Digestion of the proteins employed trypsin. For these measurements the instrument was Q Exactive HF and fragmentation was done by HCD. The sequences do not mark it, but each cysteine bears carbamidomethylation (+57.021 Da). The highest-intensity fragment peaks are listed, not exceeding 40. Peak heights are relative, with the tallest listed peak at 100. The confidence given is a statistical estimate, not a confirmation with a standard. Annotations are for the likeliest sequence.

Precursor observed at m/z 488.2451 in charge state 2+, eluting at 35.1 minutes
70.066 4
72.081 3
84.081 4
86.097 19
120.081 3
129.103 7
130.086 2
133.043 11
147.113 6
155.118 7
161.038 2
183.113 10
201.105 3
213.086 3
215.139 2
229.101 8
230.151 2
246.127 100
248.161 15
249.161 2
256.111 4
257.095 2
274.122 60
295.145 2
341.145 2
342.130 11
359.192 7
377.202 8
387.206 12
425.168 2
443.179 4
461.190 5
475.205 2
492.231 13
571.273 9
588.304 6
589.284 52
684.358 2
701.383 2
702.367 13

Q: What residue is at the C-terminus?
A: R, arginine.

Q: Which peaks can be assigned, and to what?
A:
70.066  P immonium
86.097  L/I immonium
295.145  y4^2+
475.205  y3-NH3
492.231  y3
571.273  y4-H2O
589.284  y4
702.367  y5

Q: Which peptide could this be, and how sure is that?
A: SWIPWMR (95%)

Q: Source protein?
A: Filamin-A-interacting protein 1 (Filip1, Q9CS72), residues 868 to 874.

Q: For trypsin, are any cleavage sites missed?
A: None were missed.

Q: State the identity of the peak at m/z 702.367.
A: At m/z 702.367: y5, corresponding to the last 5 residues (IPWMR), charge 1+.